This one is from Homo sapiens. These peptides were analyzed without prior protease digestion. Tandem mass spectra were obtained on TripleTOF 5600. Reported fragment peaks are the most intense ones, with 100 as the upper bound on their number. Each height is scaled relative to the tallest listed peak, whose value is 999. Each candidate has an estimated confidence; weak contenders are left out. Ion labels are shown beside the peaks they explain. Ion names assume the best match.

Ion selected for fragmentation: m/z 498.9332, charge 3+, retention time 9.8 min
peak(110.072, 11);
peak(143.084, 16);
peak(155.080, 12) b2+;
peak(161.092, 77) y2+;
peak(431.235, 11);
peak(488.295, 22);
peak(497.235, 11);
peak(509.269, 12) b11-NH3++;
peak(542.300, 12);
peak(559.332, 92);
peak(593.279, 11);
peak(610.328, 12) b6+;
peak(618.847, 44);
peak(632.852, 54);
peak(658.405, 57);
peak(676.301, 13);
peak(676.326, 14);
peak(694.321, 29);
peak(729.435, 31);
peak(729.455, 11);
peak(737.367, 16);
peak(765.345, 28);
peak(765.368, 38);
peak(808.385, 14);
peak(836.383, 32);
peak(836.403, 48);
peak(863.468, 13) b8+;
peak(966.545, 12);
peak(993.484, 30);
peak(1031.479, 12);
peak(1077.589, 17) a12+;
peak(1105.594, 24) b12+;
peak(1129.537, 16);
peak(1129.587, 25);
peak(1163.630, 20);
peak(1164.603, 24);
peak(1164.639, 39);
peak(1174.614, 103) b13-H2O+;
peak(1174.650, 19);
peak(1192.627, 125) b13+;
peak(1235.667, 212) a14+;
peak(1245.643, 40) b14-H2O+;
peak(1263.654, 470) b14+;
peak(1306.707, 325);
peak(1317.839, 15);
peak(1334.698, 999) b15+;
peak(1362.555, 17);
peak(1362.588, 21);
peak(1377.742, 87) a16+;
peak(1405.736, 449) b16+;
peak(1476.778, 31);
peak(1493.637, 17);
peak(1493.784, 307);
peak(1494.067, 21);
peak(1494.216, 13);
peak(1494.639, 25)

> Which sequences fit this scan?
GPADRLPRGGGASAAAA
Certainty: 90%
Could also be: none found

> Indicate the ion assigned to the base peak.
Identity of m/z 1334.698: b15+ - the first 15 residues (GPADRLPRGGGASAA), charge 1+.